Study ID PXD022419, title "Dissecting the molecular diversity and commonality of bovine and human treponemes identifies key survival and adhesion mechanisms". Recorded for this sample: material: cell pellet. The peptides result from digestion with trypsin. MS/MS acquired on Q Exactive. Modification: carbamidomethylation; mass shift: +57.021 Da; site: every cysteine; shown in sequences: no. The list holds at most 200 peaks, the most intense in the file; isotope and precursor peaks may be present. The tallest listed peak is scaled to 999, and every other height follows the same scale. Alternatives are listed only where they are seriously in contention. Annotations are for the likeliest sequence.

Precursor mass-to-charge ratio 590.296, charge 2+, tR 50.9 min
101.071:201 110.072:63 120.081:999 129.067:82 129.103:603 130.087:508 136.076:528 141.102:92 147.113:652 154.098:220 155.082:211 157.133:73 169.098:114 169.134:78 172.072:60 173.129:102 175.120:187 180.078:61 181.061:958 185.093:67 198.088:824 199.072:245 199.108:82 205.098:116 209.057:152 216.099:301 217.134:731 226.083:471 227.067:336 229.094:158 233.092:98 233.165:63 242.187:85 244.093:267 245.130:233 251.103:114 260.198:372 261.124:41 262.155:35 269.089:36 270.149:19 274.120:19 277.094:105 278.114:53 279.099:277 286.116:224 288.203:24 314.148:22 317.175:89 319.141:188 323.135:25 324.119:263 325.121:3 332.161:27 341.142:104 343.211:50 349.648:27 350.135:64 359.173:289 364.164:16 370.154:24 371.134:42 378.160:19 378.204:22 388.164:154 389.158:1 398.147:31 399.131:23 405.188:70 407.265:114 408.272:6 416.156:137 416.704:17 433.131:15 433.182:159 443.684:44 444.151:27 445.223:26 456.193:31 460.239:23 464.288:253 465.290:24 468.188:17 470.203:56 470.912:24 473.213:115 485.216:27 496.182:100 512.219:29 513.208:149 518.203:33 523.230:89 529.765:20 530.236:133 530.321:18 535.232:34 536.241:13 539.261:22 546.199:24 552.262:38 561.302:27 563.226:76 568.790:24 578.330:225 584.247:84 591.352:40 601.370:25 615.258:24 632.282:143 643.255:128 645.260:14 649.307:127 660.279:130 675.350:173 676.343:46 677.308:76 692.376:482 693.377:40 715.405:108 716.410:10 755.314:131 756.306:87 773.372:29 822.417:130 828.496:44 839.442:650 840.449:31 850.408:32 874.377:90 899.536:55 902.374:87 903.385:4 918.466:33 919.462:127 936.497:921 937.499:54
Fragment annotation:
- 147.113: y1
- 260.198: y2
- 407.265: y3
- 464.288: y4
- 578.330: y5
- 692.376: y6
- 839.442: y7
- 936.497: y8
- 244.093: b2
- 341.142: b3
- 129.103: y1-18
- 130.087: y1-17
- 242.187: y2-18
- 561.302: y5-17
- 675.350: y6-17
- 822.417: y7-17
- 919.462: y8-17
- 460.239: y8-17^2+
- 226.083: b2-18
- 227.067: b2-17
- 323.135: b3-18
- 324.119: b3-17
- 470.203: b4-18
- 584.247: b5-18
- 755.314: b7-18
- 902.374: b8-18
- 101.071: a1
- 216.099: a2
- 172.072: int(NG)
- 205.098: int(GF)
- 217.134: int(PF-28)
- 229.094: int(NN)
- 245.130: int(PF)
- 286.116: int(NNG)
- 319.141: int(NGF)
- 359.173: int(PFN)
- 433.182: int(FNNG)
- 473.213: int(PFNN)
- 530.236: int(PFNNG)
- 677.308: int(PFNNGF)
- 120.081: Imm-F
- 325.121: b3-17 M+1
- 408.272: y3 M+1
- 465.290: y4 M+1
- 693.377: y6 M+1
- 840.449: y7 M+1
- 903.385: b8-18 M+1
- 937.499: y8 M+1
Best candidate: QDPFNNGFLK, 99%
PTMs: none; Calculated monoisotopic mass: 1178.5720 Da; Measured neutral mass: 1178.577 Da; Order taken from the database: Q1-D2
Likely co-fragmented peptide: YDALNAELLR (2+), giving y1 175.120, b2 279.099, y2 288.203, b3 350.135, y5 601.370, y7 828.496, y8 899.536